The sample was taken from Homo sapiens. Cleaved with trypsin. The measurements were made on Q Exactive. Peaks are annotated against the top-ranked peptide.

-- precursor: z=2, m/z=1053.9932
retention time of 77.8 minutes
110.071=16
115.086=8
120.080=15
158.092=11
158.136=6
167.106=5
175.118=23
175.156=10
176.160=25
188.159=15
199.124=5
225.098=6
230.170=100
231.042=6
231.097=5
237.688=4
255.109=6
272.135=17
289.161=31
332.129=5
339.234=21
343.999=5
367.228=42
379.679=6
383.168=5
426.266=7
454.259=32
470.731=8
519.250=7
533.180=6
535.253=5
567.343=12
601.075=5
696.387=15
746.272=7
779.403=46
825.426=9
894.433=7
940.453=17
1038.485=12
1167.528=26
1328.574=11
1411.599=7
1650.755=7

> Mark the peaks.
175.118 -> y1 | 289.161 -> y2 | 519.250 -> y4 | 779.403 -> y6 | 894.433 -> y7 | 1038.485 -> y9 | 1167.528 -> y10 | 1411.599 -> y12 | 367.228 -> b1 | 454.259 -> b2 | 567.343 -> b3 | 696.387 -> b4 | 825.426 -> b5 | 940.453 -> b6 | 1328.574 -> b10 | 158.092 -> y1-NH3 | 272.135 -> y2-NH3 | 339.234 -> a1 | 426.266 -> a2 | 231.097 -> internal TE | 110.071 -> Imm-H | 120.080 -> Imm-F | 230.170 -> tag ion

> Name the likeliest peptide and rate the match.
(tmt)-HSLEEDEGSDFITENR, high